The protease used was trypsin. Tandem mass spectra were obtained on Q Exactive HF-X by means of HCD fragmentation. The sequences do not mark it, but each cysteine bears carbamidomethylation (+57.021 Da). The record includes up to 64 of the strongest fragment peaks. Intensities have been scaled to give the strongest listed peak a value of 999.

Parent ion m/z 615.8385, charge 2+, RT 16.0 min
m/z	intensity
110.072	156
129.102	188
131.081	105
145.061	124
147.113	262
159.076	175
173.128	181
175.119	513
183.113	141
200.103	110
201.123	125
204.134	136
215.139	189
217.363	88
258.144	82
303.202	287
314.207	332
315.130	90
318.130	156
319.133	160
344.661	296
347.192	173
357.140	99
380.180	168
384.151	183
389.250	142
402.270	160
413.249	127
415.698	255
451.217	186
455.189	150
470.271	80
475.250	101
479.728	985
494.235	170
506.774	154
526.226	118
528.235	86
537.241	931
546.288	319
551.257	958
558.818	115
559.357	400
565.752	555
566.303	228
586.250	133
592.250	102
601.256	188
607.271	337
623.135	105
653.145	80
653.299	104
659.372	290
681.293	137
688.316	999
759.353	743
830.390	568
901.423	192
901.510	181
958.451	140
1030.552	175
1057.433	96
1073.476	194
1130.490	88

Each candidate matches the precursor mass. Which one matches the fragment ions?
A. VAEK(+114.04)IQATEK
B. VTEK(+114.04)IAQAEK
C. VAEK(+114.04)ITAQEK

B: VTEK(+114.04)IAQAEK.

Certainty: secure
Peaks accounted for: 129.102: y1-H2O+; 147.113: y1+; 173.128: a2+; 183.113: b2-H2O+; 201.123: b2+; 258.144: y2-H2O+; 347.192: y3+; 475.250: y4+; 506.774: y8-H2O++; 546.288: y5+; 566.303: y9++; 659.372: y6+; 901.510: y7+; 1030.552: y8+